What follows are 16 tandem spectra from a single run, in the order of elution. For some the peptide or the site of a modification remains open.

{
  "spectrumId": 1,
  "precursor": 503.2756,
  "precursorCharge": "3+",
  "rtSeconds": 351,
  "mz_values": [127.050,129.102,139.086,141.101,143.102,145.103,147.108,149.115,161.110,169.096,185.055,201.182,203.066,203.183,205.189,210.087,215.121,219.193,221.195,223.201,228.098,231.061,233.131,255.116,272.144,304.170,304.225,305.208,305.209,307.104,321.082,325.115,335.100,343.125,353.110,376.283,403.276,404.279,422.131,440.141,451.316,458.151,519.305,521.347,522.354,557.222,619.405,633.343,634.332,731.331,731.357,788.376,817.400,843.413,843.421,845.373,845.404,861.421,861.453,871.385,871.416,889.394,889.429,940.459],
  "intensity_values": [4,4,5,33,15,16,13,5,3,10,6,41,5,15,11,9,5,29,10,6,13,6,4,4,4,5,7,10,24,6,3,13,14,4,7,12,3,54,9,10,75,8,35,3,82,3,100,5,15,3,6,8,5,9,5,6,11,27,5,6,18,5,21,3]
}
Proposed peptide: [iTRAQ8plex]-VDDN[Ammonia-loss]GTPAK[iTRAQ8plex]
Confidence: moderate, 75%
Peak labels: y3+ at 619.405 | y2+ at 522.354 | y1+ at 451.316 | b1+ at 404.279 | b2+ at 519.305 | int PA-CO at 141.101 | whole tag at 305.209 | b6-H2O+ at 871.416 | b3+ at 634.332 | a1+ at 376.283 | int PA at 169.096 | b5+ at 788.376 | int DD at 231.061 | b4+ at 731.357 | int DD-CO at 203.066

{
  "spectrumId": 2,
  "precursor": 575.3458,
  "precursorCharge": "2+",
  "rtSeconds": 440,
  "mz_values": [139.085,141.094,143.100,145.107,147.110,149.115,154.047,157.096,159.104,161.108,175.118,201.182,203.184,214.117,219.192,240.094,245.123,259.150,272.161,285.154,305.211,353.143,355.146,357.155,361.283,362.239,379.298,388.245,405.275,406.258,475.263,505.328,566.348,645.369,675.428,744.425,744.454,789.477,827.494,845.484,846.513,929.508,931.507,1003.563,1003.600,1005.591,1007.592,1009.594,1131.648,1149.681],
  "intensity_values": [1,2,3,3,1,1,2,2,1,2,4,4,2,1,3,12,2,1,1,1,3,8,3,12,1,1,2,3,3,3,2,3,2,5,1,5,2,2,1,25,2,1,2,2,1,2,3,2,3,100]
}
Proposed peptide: [iTRAQ8plex]-TVAVNVSR
Confidence: moderate, 70%
Peak labels: p+ at 1149.681 | y7+ at 744.425 | y6+ at 645.369 | y1+ at 175.118 | whole tag at 305.211 | b2+ at 505.328 | b1+ at 406.258 | b5+ at 789.477 | p-H2O++ at 566.348 | y2-NH3+ at 245.123 | y4+ at 475.263 | b4+ at 675.428

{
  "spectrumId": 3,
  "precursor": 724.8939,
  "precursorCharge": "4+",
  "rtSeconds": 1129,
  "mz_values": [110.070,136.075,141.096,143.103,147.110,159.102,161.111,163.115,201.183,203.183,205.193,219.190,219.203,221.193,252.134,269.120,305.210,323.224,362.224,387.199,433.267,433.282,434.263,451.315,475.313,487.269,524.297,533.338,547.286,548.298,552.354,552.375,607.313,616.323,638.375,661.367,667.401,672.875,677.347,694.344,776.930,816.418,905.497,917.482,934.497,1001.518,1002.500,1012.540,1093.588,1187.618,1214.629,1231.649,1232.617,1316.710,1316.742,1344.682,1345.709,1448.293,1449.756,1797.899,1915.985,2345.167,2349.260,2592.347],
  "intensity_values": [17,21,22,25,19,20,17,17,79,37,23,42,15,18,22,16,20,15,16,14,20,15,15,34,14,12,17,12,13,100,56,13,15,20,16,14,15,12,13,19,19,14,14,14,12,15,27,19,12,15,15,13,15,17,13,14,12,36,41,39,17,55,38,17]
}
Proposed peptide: [iTRAQ8plex]-QDEREPATLPSSLRPTFN[Deamidated]TK[iTRAQ8plex]
Confidence: high, 90%
Peak labels: b2+ at 548.298 | b18+ at 2345.167 | y18+ at 2349.260 | y1+ at 451.315 | b8++ at 616.323 | whole tag at 305.210 | b1+ at 433.267 | y11++ at 776.930 | a9+ at 1316.710 | y3+ at 667.401 | b19-H2O++ at 1214.629 | b8-H2O++ at 607.313 | b4-NH3+ at 816.418 | b15+++ at 661.367 | b9+ at 1344.682 | y2+ at 552.375 | b3+ at 677.347 | b14-NH3++ at 934.497

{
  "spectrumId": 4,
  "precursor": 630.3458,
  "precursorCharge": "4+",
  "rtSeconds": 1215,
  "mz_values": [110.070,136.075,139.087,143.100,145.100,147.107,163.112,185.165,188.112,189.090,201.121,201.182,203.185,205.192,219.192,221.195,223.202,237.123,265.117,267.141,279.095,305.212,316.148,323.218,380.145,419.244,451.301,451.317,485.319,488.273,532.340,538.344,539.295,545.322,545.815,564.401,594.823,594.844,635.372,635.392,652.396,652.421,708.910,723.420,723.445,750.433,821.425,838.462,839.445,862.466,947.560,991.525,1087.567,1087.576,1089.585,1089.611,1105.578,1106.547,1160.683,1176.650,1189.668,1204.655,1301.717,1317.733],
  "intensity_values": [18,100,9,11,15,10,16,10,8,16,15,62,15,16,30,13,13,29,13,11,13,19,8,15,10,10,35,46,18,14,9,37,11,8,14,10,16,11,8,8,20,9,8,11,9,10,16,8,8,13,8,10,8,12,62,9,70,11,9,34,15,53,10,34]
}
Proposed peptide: [iTRAQ8plex]-NIIC[Carbamidomethyl]WNAMISGFAINGK[iTRAQ8plex] at M+1
Confidence: very low, 25%
Peak labels: b6+ at 1105.578 | y1+ at 451.317 | whole tag at 305.212 | b5+ at 991.525 | b2+ at 532.340 | b6-H2O+ at 1087.567

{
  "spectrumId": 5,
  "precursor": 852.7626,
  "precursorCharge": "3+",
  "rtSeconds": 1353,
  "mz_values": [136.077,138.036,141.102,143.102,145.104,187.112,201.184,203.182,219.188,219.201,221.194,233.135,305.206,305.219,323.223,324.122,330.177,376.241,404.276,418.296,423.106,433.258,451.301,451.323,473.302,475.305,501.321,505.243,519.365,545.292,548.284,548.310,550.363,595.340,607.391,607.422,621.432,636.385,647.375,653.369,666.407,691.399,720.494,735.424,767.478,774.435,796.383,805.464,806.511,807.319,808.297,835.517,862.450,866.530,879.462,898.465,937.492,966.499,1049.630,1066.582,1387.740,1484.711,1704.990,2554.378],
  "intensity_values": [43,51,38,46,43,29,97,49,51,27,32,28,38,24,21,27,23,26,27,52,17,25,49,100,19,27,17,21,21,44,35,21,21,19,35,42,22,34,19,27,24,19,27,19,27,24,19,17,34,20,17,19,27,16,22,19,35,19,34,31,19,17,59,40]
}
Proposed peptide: [iTRAQ8plex]-LTFC[Carbamidomethyl]ASSNNNC[Carbamidomethyl]M[Oxidation]DIGVK[iTRAQ8plex] at M+1
Confidence: low, 55%
Peak labels: y1+ at 451.323 | b1+ at 418.296 | y4+ at 720.494 | b3+ at 666.407 | b5-H2O+ at 879.462 | y5+ at 835.517 | b6-H2O+ at 966.499 | y10+ at 1484.711

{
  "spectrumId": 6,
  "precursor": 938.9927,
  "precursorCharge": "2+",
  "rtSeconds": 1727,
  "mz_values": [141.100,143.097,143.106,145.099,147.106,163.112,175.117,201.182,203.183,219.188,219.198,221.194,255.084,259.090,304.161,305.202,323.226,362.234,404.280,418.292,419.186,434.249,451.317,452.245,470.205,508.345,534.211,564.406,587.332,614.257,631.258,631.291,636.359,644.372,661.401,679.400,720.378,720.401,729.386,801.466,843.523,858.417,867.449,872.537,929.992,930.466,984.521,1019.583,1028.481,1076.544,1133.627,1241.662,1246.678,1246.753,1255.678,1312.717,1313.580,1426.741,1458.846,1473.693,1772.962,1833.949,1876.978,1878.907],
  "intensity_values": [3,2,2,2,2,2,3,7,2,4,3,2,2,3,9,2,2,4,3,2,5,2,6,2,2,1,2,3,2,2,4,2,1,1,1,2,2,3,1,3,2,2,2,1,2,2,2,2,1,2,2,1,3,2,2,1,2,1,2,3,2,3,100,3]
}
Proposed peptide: [iTRAQ8plex]-GPQTLAFNLPN[Deamidated]DER
Confidence: high, 90%
Peak labels: y2+ at 304.161 | y3+ at 419.186 | b1+ at 362.234 | y5+ at 631.258 | b9+ at 1246.678 | b5+ at 801.466 | y1+ at 175.117 | b7+ at 1019.583 | p-NH3++ at 930.466 | b3+ at 587.332 | b8+ at 1133.627 | y4+ at 534.211 | p-H2O++ at 929.992

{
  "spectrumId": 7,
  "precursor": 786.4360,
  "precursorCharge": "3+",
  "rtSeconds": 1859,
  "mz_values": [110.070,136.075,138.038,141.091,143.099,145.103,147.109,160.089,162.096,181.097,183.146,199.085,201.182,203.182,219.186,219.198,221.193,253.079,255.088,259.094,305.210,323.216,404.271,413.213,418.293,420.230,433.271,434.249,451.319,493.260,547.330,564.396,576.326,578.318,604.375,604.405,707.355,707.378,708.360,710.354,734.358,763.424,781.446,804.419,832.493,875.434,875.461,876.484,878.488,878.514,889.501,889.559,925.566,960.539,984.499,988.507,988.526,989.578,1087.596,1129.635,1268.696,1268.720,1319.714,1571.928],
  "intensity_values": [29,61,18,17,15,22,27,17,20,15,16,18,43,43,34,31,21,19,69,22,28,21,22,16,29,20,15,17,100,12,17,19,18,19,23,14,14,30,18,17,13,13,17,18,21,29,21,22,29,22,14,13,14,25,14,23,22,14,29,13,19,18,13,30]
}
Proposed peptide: [iTRAQ8plex]-LC[Carbamidomethyl]EPALVAADSPTYIK[iTRAQ8plex] at M+1
Confidence: very high, 99%
Source protein: Beta-galactosidase (Ahy_B03g068786, A0A445AAT1)
Peak labels: y1+ at 451.319 | imm Y at 136.075 | b3+ at 707.378 | b1+ at 418.293 | b7+ at 1087.596 | whole tag at 305.210 | a6+ at 960.539 | b6+ at 988.526 | b5+ at 875.461 | y2+ at 564.396 | b2+ at 578.318 | b4+ at 804.419 | y5+ at 925.566

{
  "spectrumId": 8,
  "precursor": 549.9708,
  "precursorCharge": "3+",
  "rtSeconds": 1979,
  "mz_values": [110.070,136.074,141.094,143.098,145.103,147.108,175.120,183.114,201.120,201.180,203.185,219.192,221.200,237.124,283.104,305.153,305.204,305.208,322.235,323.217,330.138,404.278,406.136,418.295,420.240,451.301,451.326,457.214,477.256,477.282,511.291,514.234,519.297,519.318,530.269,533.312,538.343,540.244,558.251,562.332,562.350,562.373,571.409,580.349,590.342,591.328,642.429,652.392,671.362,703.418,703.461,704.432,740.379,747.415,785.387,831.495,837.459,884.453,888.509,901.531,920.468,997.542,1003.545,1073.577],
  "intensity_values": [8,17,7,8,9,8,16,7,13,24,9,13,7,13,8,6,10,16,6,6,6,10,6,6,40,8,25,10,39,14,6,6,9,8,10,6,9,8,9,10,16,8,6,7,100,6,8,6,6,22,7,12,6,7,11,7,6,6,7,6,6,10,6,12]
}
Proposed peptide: [iTRAQ8plex]-DGLLQGNASQNLI at M+1
Confidence: high, 95%
Peak labels: b3+ at 590.342 | b1+ at 420.240 | b2+ at 477.256 | b4+ at 703.418 | a3+ at 562.350 | b8+ at 1073.577 | b5+ at 831.495 | b6+ at 888.509 | int SQN at 330.138

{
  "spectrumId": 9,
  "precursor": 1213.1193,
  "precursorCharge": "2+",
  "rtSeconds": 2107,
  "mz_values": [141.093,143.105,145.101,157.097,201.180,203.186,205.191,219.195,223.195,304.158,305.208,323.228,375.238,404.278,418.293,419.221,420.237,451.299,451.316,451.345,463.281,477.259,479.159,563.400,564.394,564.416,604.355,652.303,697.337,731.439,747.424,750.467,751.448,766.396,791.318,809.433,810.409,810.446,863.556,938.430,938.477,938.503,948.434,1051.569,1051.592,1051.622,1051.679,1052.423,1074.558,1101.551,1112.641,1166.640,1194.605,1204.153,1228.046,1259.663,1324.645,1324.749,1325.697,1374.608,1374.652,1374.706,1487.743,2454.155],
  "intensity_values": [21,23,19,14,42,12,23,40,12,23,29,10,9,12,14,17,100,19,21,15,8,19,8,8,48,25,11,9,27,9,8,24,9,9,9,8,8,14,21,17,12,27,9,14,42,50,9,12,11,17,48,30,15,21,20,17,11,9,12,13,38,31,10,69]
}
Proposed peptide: [iTRAQ8plex]-N[Deamidated]GGYLQYSAN[Deamidated]GMLADLK[iTRAQ8plex]
Confidence: very high, 99%
Peak labels: b1+ at 420.237 | y7+ at 1051.622 | y2+ at 564.394 | b10+ at 1374.652 | y8+ at 1166.640 | b4+ at 697.337 | y4+ at 750.467 | y1+ at 451.316 | y5+ at 863.556 | b2+ at 477.259 | b7+ at 1101.551 | b5+ at 810.446 | b6+ at 938.477 | y11+ at 1487.743

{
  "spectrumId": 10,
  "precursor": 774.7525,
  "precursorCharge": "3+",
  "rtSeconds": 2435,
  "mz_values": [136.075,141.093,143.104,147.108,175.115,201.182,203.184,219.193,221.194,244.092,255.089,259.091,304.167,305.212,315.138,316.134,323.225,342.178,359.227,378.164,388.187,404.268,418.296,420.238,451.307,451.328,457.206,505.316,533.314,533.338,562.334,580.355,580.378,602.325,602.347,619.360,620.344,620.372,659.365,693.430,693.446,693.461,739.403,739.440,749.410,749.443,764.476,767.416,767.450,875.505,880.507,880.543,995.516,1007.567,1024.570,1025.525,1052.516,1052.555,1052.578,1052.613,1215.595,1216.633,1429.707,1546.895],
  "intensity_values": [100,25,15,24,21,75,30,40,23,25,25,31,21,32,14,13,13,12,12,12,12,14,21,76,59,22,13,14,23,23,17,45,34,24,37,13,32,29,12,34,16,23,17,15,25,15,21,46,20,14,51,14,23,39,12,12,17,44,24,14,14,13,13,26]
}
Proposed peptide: [iTRAQ8plex]-DLSFLN[Deamidated]GYVDQAIEK[iTRAQ8plex] at M+1
Confidence: high, 90%
Source protein: AP-4 complex subunit epsilon (Ahy_Scaffold1g107287, A0A444WV44)
Peak labels: imm Y at 136.075 | b1+ at 420.238 | y1+ at 451.307 | b5+ at 880.507 | b4+ at 767.416 | y2+ at 580.355 | b7+ at 1052.555 | y6+ at 1007.567 | b3-H2O+ at 602.347 | b3+ at 620.344 | whole tag at 305.212 | b4-H2O+ at 749.410 | b6+ at 995.516 | b2+ at 533.314 | y4+ at 764.476 | y3+ at 693.446 | a2+ at 505.316 | y5-NH3+ at 875.505 | b8+ at 1215.595 | b10+ at 1429.707 | int YVD at 378.164

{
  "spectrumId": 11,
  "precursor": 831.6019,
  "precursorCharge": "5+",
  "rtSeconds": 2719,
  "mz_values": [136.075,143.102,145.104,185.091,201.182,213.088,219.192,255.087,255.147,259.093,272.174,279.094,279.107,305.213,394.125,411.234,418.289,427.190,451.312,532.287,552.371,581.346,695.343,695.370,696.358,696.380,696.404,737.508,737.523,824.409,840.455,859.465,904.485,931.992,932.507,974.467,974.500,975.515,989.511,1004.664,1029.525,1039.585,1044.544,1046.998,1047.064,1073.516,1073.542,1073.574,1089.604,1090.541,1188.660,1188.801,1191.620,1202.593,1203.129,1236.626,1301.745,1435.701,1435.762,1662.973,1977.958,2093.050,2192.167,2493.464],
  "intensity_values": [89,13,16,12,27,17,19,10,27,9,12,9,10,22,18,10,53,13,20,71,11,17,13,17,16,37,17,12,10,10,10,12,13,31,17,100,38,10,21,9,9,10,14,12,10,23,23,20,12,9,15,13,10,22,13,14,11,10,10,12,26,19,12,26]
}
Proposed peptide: [iTRAQ8plex]-IYDYDVYNDLGNPDVDN[Deamidated]SLARPILGGSSEYPYPR at M+1
Confidence: low, 50%
Other possibilities: [iTRAQ8plex]-IYDYDVYNDLGN[Deamidated]PDVDN[Deamidated]SLARPILGGSSEYPYPR [very low, 25%]; [iTRAQ8plex]-IYDYDVYN[Deamidated]DLGNPDVDN[Deamidated]SLARPILGGSSEYPYPR [very low, 10%]
Peak labels under the best match: b5+ at 974.467 | imm Y at 136.075 | y4+ at 532.287 | b1+ at 418.289 | b3+ at 696.380 | y17++ at 931.992 | y2-NH3+ at 255.147 | b6+ at 1073.542 | y22++ at 1202.593 | whole tag at 305.213 | y18++ at 989.511 | y19+ at 2093.050 | int DYD at 394.125 | int PD at 213.088 | b7+ at 1236.626 | y5+ at 695.343 | y2+ at 272.174 | b4+ at 859.465 | y19++ at 1046.998 | int PD-CO at 185.091 | y13+ at 1435.701 | y6+ at 824.409

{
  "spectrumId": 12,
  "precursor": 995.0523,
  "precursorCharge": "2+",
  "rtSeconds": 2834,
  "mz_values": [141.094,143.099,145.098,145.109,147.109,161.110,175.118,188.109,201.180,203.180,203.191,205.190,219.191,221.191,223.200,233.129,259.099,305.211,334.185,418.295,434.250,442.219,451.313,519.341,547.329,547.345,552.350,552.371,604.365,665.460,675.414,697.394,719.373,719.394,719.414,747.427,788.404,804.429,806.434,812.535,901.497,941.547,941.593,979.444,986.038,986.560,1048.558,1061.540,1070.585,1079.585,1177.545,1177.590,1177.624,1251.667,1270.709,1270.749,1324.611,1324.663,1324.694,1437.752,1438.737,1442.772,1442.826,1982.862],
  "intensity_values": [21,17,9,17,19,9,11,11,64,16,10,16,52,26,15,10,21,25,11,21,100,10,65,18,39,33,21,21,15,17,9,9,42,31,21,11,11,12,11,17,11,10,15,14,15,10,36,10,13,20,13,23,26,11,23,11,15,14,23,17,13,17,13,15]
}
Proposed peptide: [iTRAQ8plex]-EIGDSLEEFLTK[iTRAQ8plex]
Confidence: very high, 99%
Peak labels: b1+ at 434.250 | y1+ at 451.313 | b7+ at 1048.558 | b2+ at 547.345 | b4+ at 719.394 | y8+ at 1270.709 | b8+ at 1177.590 | y2+ at 552.371 | a2+ at 519.341 | b10+ at 1437.752 | y3+ at 665.460 | y4+ at 812.535 | y10+ at 1442.772 | b3+ at 604.365 | p-H2O++ at 986.038 | b9+ at 1324.663 | y6+ at 1070.585 | b5+ at 806.434 | b6-H2O+ at 901.497 | b5-H2O+ at 788.404 | y5+ at 941.547 | p-NH3++ at 986.560

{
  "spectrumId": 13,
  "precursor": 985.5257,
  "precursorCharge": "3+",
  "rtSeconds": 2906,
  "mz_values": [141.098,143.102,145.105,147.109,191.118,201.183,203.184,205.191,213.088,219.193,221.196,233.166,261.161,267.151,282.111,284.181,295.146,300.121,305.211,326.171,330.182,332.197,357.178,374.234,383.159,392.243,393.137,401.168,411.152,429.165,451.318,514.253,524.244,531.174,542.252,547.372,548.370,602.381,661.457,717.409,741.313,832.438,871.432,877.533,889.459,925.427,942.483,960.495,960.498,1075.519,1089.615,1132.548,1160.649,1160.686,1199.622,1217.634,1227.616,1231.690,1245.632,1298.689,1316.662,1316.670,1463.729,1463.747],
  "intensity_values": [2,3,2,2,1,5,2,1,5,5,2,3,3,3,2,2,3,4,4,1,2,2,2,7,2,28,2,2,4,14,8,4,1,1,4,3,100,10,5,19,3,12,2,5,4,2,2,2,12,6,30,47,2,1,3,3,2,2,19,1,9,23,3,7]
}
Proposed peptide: [iTRAQ8plex]-SPIDN[Deamidated]GADGIAFFIAAPDSEIPK[iTRAQ8plex]
Confidence: very high, 99%
Peak labels: y2+ at 548.370 | b9+ at 1132.548 | y7+ at 1089.615 | b1+ at 392.243 | b10+ at 1245.632 | b4+ at 717.409 | int PDSE at 429.165 | b5+ at 832.438 | b3+ at 602.381 | b11+ at 1316.662 | y1+ at 451.318 | b8+ at 1075.519 | y3+ at 661.457 | int PD at 213.088 | y5+ at 877.533 | int PDS at 300.121 | b6+ at 889.459 | whole tag at 305.211 | int FF-CO at 267.151 | int FI-CO at 233.166 | a10+ at 1217.634 | int FF at 295.146 | int FI at 261.161 | b12+ at 1463.729 | b10-H2O+ at 1227.616 | int IAF at 332.197 | int PDS-H2O at 282.111 | y8+ at 1160.649 | int IDN[Deamidated]G at 401.168 | b7+ at 960.495 | y9+ at 1231.690 | b7-H2O+ at 942.483 | int ADGI at 357.178 | int PID at 326.171

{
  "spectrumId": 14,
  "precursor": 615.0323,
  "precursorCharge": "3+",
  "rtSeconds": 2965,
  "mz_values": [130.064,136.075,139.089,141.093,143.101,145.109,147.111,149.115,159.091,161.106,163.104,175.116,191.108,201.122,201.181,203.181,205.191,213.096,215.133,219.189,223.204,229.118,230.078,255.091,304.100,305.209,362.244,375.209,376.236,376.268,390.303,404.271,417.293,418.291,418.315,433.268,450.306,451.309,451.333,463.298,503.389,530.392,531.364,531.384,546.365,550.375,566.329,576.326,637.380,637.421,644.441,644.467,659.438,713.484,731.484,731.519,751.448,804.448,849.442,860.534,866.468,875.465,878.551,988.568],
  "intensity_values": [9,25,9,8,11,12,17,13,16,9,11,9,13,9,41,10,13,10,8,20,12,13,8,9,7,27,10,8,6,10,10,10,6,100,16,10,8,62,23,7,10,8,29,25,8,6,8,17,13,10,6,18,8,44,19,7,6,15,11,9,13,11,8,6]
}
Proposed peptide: [iTRAQ8plex]-LILSFVN[Deamidated]NWK[iTRAQ8plex]
Confidence: high, 90%
Other possibilities: [iTRAQ8plex]-LILSFVNN[Deamidated]WK[iTRAQ8plex] [very low, 10%]
The fragments leave the site open.
Peak labels under the best match: b1+ at 418.291 | b4-H2O+ at 713.484 | b2+ at 531.384 | b4+ at 731.484 | b3+ at 644.467 | imm W at 159.091 | y4+ at 866.468 | y4-NH3+ at 849.442 | a2+ at 503.389 | a1+ at 390.303 | b5+ at 878.551 | y3+ at 751.448

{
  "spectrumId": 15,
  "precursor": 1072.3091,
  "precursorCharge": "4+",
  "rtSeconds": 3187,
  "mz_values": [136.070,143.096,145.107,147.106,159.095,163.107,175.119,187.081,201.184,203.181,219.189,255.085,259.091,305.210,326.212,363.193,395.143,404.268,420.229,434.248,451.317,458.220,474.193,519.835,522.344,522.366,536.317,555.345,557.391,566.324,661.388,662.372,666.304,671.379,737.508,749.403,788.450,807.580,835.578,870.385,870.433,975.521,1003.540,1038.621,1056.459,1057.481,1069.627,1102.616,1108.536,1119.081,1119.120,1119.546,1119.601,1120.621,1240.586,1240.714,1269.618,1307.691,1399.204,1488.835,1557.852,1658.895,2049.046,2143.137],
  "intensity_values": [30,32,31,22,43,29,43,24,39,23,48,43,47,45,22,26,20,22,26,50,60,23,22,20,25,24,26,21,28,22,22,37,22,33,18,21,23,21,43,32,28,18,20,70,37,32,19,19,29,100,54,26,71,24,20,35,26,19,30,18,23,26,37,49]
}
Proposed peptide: [iTRAQ8plex]-K[iTRAQ8plex]VSDAMTFSTAWDPVRPGIIYTALGEGFSSESTR at M+1
Confidence: high, 90%
Peak labels: y21++ at 1119.081 | b4+ at 1038.621 | whole tag at 305.210 | y1+ at 175.119 | y10+ at 1056.459 | b7-H2O++ at 662.372 | b13+ at 2049.046 | b6+ at 1240.714 | b7++ at 671.379 | y8+ at 870.385 | y26++ at 1399.204 | y24+++ at 870.433 | y23++ at 1269.618 | b10-H2O+ at 1658.895 | y3+ at 363.193 | b9++ at 788.450 | b9-H2O+ at 1557.852 | y6+ at 666.304 | b5++ at 555.345 | y12+ at 1240.586 | b1+ at 737.508 | b8+ at 1488.835

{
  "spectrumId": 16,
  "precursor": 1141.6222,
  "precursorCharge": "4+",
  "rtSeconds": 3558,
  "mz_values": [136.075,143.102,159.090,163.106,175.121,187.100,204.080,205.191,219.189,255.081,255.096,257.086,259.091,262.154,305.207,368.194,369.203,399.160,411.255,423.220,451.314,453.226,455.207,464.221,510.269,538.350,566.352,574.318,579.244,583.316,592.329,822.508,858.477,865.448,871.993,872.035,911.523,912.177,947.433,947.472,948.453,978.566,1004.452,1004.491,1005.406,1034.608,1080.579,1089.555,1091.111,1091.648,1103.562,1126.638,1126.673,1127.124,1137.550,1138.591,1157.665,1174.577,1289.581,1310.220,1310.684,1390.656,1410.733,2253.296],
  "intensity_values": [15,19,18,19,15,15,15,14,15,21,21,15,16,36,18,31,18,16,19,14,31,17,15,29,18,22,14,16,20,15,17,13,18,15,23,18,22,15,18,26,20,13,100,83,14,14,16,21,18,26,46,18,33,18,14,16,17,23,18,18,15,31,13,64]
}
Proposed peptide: [iTRAQ8plex]-GPN[Deamidated]GLNPEILK[iTRAQ8plex]PDLIAPGVNILAAWTDAVGPTGLDSDSR
Confidence: high, 85%
Peak labels: y10+ at 1004.491 | y11+ at 1103.562 | y2+ at 262.154 | b16++ at 1126.673 | y14+ at 1390.656 | int PGVN at 368.194 | y4+ at 464.221 | y12+ at 1174.577 | y5+ at 579.244 | b11++ at 872.035 | y9+ at 947.433 | imm W at 159.090 | b6+ at 858.477 | b3+ at 574.318 | y1+ at 175.121 | b14++ at 1034.608

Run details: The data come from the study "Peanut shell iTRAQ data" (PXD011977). Taxon: Arachis hypogaea. Proteomic identification and quantitation of peanut shells under different treatment conditions. Samples were iTRAQ-labelled, pooled into two multiplexed sets, and each set was separated into high-pH reversed-phase fractions analysed by LC-MS/MS. Sample conditions: run type: fraction series; material: shell; extract: high-pH reversed-phase peptide fraction; itraq channels: mixed treatment conditions. Protease: trypsin. Instrument used: TripleTOF 5600.